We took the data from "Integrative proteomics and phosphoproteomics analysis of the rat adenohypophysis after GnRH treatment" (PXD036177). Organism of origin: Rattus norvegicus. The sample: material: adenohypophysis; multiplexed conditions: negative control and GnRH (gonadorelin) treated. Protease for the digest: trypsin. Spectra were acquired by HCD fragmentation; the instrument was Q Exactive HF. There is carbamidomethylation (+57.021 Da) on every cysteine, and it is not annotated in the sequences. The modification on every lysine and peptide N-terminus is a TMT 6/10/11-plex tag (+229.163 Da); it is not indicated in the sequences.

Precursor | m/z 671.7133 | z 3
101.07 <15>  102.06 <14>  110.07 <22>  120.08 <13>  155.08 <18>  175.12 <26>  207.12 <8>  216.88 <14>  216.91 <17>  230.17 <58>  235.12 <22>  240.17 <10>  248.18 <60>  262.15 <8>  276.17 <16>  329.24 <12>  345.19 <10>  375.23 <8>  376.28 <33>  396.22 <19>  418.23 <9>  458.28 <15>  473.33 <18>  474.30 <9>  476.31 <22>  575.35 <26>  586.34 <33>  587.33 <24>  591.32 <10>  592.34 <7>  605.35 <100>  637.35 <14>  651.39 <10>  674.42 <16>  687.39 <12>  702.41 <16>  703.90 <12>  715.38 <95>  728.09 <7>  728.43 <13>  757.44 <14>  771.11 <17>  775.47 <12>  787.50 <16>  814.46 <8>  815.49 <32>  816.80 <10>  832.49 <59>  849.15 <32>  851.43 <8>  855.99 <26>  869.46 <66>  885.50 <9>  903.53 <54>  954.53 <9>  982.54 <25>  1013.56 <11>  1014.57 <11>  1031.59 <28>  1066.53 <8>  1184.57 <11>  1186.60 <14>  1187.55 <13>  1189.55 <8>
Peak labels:
mz,ion
175.12,y_1
262.15,y_2
375.23,y_3
474.30,y_4
575.35,y_5
674.42,y_6
775.47,y_7
832.49,y_8
903.53,y_9
1031.59,y_10
345.19,b_1
458.28,b_2
586.34,b_3
715.38,b_4
869.46,b_6
982.54,b_7
1014.57,y_10-NH3
592.34,y_12-H2O++
687.39,a_4
155.08,PG internal
396.22,PGLQ internal
101.07,imm. Q
102.06,imm. E
230.17,cleaved tag
Peptide call: DIQEPGLQAGTVTVISR
Confidence: 0.99
Runners-up: none close
PTMs: only the fixed ones; Calculated mass: 2012.1105 Da; Intensity explained: 47%; Cleavages seen: 15 of 16; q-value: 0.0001; Protein: Nectin cell adhesion molecule 2 (Nectin2, Q5FVC5); Residues: 197-213; Precursor neutral mass: 2012.118 Da